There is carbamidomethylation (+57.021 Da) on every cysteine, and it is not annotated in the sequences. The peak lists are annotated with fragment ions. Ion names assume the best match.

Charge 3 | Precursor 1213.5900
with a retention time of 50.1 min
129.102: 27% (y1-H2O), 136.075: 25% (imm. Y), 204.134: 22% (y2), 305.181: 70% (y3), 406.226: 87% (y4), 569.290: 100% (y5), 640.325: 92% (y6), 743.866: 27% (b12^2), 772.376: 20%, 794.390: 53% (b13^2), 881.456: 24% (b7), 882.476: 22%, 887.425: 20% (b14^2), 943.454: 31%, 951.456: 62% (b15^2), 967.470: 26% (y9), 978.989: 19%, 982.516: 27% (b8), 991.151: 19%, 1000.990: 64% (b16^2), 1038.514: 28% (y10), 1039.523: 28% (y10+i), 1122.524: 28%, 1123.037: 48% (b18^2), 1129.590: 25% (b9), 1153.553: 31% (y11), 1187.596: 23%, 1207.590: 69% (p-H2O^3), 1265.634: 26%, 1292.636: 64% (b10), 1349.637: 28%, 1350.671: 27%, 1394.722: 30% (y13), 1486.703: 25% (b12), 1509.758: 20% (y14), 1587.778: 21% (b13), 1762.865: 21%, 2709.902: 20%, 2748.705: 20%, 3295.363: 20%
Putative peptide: RMGFLYLTFYGHTWQVQ(+0.98)DKIDANNVAYTTGK (moderate, 80%); or RMGFLYLTFYGHTWQVQDKIDANNVAYTTGK via the M+1 peak (very low, 20%)
The 1 Da shift has two readings: isotope or deamidation.
Species: Homo sapiens

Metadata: Sample from Homo sapiens. Digestion of the proteins employed trypsin. The spectra were recorded with HCD fragmentation.